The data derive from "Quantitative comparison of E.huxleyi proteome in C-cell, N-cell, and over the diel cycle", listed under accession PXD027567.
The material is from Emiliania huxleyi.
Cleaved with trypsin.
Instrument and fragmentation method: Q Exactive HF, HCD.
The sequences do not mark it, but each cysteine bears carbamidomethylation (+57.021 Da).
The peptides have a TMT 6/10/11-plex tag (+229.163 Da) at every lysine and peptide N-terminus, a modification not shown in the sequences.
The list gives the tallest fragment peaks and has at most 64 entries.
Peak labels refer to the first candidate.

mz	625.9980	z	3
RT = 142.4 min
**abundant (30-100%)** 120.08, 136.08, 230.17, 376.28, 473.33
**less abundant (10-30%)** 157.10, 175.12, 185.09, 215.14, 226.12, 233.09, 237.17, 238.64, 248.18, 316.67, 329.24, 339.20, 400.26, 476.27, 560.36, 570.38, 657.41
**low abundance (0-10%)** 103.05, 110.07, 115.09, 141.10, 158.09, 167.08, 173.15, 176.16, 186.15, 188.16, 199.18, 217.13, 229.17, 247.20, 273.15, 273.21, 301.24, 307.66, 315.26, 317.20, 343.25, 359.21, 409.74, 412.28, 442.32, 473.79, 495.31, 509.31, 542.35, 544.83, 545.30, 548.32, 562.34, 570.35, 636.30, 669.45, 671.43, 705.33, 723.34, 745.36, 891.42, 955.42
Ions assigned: 376.28 = y1 | 473.33 = y2 | 237.17 = y2^2 | 560.36 = y3 | 657.41 = y4 | 329.24 = b1 | 476.27 = b2 | 636.30 = b3 | 723.34 = b4 | 542.35 = y3-18 | 412.28 = b2-64 | 705.33 = b4-18 | 955.42 = b6-18 | 301.24 = a1 | 157.10 = internal-PS-28 | 167.08 = internal-PS-18 | 185.09 = internal-PS | 120.08 = immonium F | 136.08 = immonium Y | 230.17 = tag ion
Ranking:
1. VM[+15.9949]CSYSVFPSPK: 99%
Elemental formula: C79[13C]8H136N16[15N]2O23S2
Theoretical neutral mass: 1874.9676 Da
Mass error: +2.4 ppm
Share of listed intensity explained: 62%
Bond coverage: 8 of 11
Stretches of unproven order: Y5-F8